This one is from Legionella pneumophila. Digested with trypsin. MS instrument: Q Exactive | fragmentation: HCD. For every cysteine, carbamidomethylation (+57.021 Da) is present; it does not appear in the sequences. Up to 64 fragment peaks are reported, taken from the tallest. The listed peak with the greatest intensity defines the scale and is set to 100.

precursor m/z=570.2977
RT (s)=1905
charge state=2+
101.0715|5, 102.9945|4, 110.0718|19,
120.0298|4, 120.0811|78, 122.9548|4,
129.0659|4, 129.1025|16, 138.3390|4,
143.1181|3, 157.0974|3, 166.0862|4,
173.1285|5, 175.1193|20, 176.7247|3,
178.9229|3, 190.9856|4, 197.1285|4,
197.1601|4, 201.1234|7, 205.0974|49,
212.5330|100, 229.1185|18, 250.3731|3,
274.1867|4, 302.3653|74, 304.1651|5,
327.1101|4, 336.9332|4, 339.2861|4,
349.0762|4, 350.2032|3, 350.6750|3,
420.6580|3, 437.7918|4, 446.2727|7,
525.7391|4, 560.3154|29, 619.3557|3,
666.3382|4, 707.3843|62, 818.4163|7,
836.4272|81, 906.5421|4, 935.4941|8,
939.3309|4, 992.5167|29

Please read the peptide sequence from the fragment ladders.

Precursor at m/z 570.2977 and 2+, hence neutral mass 1138.581 Da.

y-ion series, C-terminus onward, starting at 19.018 (water plus a proton):
y1 175.1193: +156.1015 = R
y2 274.1867: +99.0674 = V
y4 446.2727: +172.0860 = tentatively A + T, order unknown
y5 560.3154: +114.0427 = N
y6 707.3843: +147.0689 = F
y7 836.4272: +129.0429 = E
y8 935.4941: +99.0669 = V
y9 992.5167: +57.0226 = G
End of the y ladder to MH+: 147.07 = F

The b ions, taken from the N-terminus, build up from a proton (1.007):
b2 205.0974: +204.0901 = tentatively F + G, order unknown
b3 304.1651: +99.0677 = V

So far the sequence reads FGVEFN<gap 172.0860>VR, with masses in place of the unread parts.

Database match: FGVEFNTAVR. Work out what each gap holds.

TA weighs 172.085, for the gap of 172.0860.
Its calculated mass is 1138.577 Da, and the precursor gives 1138.581.

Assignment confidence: high, 99%
Annotated peaks:
y7: 836.4272
immonium F: 120.0811
y6: 707.3843
b2: 205.0974
y5: 560.3154
y9: 992.5167
y1: 175.1193
int. VE: 229.1185
int. GV-28: 129.1025
y8: 935.4941
int. VE-28: 201.1234
y4: 446.2727
y7-18: 818.4163
b3: 304.1651
y2: 274.1867
int. GV: 157.0974